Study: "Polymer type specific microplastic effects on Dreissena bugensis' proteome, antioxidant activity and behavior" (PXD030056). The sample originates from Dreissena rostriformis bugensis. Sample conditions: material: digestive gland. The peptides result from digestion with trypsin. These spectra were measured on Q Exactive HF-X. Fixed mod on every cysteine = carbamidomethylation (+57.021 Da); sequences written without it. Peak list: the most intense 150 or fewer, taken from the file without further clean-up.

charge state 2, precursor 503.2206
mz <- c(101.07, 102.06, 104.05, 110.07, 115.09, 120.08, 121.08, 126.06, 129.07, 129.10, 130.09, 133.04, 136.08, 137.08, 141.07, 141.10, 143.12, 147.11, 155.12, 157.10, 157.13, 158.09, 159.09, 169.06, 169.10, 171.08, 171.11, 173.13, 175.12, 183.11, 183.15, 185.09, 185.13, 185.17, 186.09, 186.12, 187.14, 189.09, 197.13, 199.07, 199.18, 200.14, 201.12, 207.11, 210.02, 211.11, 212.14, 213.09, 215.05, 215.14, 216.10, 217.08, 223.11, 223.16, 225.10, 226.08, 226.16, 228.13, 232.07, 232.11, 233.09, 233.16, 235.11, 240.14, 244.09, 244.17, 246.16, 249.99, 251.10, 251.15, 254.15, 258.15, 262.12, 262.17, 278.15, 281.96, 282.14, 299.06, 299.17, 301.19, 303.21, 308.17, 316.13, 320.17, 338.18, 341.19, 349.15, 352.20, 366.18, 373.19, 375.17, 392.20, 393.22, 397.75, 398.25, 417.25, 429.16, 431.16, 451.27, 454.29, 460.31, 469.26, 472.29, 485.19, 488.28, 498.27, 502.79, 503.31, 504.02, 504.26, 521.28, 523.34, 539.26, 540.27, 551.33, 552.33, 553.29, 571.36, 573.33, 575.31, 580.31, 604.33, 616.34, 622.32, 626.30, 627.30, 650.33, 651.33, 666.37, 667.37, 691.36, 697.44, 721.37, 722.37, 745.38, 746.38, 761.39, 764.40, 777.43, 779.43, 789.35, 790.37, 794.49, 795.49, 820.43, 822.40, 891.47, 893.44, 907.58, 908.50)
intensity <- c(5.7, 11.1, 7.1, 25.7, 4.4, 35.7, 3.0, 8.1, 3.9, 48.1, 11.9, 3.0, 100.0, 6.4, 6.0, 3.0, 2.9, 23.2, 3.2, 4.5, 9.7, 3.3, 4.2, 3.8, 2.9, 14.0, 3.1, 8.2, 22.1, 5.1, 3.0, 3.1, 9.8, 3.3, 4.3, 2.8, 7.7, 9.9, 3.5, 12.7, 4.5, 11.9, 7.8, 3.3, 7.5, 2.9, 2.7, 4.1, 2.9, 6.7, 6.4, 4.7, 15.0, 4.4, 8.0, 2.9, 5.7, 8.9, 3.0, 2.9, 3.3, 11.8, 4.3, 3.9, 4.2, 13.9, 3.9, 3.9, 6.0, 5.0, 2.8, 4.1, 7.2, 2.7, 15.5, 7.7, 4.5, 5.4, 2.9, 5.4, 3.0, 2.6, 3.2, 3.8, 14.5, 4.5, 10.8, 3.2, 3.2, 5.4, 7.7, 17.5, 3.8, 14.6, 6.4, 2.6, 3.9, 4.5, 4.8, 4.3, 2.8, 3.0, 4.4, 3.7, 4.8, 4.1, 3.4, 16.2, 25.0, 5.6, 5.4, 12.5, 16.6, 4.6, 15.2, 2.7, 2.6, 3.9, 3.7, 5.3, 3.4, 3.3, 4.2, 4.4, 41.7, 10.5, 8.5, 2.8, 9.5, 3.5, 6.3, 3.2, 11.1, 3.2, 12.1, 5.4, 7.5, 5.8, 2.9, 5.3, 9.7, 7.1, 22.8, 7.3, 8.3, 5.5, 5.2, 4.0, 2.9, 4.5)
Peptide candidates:
#1 ESYSFNMK (firm)
Modifications: none
Formula: C44H64N10O15S
Matched intensity: 34%
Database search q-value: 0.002
Neutral mass: 1004.427 Da
Termini: one end was not made by the enzyme
What each peak is: {"147.11": "y1+", "278.15": "y2+", "392.20": "y3+", "539.26": "y4+", "626.30": "y5+", "789.35": "y6+", "217.08": "b2+", "129.10": "y1-H2O+", "130.09": "y1-NH3+", "375.17": "y3-NH3+", "199.07": "b2-H2O+", "102.06": "a1+", "189.09": "a2+", "349.15": "int(SFN)", "104.05": "immonium M", "120.08": "immonium F", "136.08": "immonium Y", "121.08": "immonium F 13C", "137.08": "immonium Y 13C", "540.27": "y4+ 13C", "627.30": "y5+ 13C"}